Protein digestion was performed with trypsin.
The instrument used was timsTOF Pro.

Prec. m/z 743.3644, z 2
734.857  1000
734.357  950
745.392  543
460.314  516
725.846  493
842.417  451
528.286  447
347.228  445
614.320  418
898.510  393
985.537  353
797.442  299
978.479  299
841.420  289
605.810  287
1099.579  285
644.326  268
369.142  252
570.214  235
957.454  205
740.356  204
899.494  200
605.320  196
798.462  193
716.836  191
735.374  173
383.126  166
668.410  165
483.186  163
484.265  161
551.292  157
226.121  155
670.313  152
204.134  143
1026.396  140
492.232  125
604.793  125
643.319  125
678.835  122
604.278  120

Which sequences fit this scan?
EEQNSTEAHLTVK, probability 0.99

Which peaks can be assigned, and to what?
347.228 [y3], 460.314 [y4], 668.410 [y6], 797.442 [y7], 898.510 [y8], 985.537 [y9], 1099.579 [y10], 614.320 [y11++], 678.835 [y12++], 1026.396 [b9], 670.313 [b12++], 484.265 [y9-H2O++], 605.320 [y11-H2O++], 605.810 [y11-NH3++], 369.142 [b3-H2O], 483.186 [b4-H2O], 570.214 [b5-H2O], 734.357 [precursor-H2O++], 734.857 [precursor-NH3++]
Probable co-eluting peptide: IYGATHPTDPQQR (2+, m/z 742.37): 528.286 [y4], 643.319 [b6], 841.420 [b8], 978.479 [y8]